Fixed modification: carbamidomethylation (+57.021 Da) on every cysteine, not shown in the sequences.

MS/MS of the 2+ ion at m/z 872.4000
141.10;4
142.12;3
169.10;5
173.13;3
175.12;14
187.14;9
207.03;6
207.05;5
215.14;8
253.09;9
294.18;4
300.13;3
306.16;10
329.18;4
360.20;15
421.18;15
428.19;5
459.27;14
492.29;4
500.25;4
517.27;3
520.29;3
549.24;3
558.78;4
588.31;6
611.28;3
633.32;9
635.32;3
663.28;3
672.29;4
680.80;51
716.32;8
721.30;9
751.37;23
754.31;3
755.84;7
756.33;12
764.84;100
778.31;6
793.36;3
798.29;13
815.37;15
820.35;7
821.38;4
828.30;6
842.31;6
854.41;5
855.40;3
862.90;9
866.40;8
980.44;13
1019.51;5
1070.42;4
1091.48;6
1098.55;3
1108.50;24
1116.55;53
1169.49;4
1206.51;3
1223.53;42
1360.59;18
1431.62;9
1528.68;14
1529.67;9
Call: ITPAHDQNDYEVGQR as its M+1 isotope
Certainty: 0.90
Modified residues: none; Explained intensity: 71%; Backbone bonds with an ion: 13 of 14
What each peak is:
141.10;4 <PA-CO internal>
142.12;3 <?>
169.10;5 <PA internal>
173.13;3 <?>
175.12;14 <y1>
187.14;9 <a2>
207.03;6 <?>
207.05;5 <?>
215.14;8 <b2>
253.09;9 <HD internal>
294.18;4 <b3-H2O>
300.13;3 <?>
306.16;10 <PAH internal>
329.18;4 <?>
360.20;15 <y3>
421.18;15 <PAHD internal>
428.19;5 <?>
459.27;14 <y4>
492.29;4 <a5>
500.25;4 <?>
517.27;3 <?>
520.29;3 <b5>
549.24;3 <PAHDQ internal>
558.78;4 <?>
588.31;6 <y5>
611.28;3 <?>
633.32;9 <?>
635.32;3 <b6>
663.28;3 <PAHDQN internal>
672.29;4 <y11-NH3^2>
680.80;51 <y11^2>
716.32;8 <y12^2>
721.30;9 <?>
751.37;23 <y6>
754.31;3 <?>
755.84;7 <y13-H2O^2>
756.33;12 <y13-NH3^2>
764.84;100 <y13^2>
778.31;6 <?>
793.36;3 <?>
798.29;13 <?>
815.37;15 <y14^2>
820.35;7 <?>
821.38;4 <?>
828.30;6 <?>
842.31;6 <?>
854.41;5 <?>
855.40;3 <?>
862.90;9 <precursor-H2O^2>
866.40;8 <y7>
980.44;13 <y8>
1019.51;5 <?>
1070.42;4 <?>
1091.48;6 <y9-NH3>
1098.55;3 <?>
1108.50;24 <y9>
1116.55;53 <?>
1169.49;4 <?>
1206.51;3 <?>
1223.53;42 <y10>
1360.59;18 <y11>
1431.62;9 <y12>
1528.68;14 <y13>
1529.67;9 <?>

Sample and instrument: Source species: Homo sapiens. Sample conditions: strain: OVISE; material: cultured cells; genotype: ARID1A mutant with tet-inducible wild-type ARID1A; treatment: doxycycline (ARID1A induction); dose: 1 µg/ml; time: 96 h; medium: RPMI 1640 with 10% fetal calf serum. The peptides come from proteins digested with trypsin. Fragmentation used: HCD.